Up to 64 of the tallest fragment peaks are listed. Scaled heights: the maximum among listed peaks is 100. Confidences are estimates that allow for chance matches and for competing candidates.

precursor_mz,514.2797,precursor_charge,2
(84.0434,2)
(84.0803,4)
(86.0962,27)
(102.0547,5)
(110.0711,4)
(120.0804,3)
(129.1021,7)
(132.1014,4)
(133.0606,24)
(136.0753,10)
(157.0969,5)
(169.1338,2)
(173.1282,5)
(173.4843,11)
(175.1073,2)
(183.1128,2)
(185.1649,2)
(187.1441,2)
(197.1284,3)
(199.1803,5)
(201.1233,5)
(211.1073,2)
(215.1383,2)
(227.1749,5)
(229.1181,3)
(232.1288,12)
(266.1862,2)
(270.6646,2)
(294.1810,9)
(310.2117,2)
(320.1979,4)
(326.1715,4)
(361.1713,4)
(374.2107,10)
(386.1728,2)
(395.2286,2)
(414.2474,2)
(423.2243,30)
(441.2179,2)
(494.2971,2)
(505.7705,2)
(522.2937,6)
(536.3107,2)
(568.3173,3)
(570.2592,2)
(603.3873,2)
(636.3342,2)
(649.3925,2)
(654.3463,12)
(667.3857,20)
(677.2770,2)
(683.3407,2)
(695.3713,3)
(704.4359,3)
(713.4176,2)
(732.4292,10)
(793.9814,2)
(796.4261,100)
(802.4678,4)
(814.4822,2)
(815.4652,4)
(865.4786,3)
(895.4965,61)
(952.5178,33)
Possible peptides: {"LLM(ox)PPVEVGG": "very strong"}
Modifications: oxidation on M3; Monoisotopic mass: 1026.5420 Da; Bond coverage: 7 of 9; Protein: Transmembrane emp24 domain-containing protein 1 (TMED1, Q13445); Residues: 14-23
Interpreted peaks: 84.0434 is imm. E-H2O, 86.0962 is imm. L/I, 102.0547 is imm. E, 129.1021 is internal VG-CO, 133.0606 is y2, 157.0969 is internal VG, 169.1338 is internal PV-CO, 197.1284 is internal PV, 199.1803 is a2, 201.1233 is internal VE-CO, 211.1073 is internal VE-H2O, 227.1749 is b2, 229.1181 is internal VE, 232.1288 is y3, 294.1810 is internal PPV, 310.2117 is b3-CH4SO, 326.1715 is internal PVE, 361.1713 is y4, 374.2107 is b3, 423.2243 is internal PPVE, 441.2179 is internal M(ox)PPV, 522.2937 is internal PPVEV, 568.3173 is b5, 603.3873 is b6-CH4SO, 636.3342 is y7-H2O, 654.3463 is y7, 667.3857 is b6, 732.4292 is b7-CH4SO, 796.4261 is b7, 895.4965 is b8, 952.5178 is b9

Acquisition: The origin of the sample is Homo sapiens. Experimental condition: run type: fraction series; strain: SK-N-MC expressing HLA-A*02:01; material: cells; health: Ewing sarcoma; treatment: untreated; extract: HLA class I peptides (bb7.2 immunoprecipitation); fraction: 4. Undigested sample; no protease applied. Recorded on Orbitrap Fusion.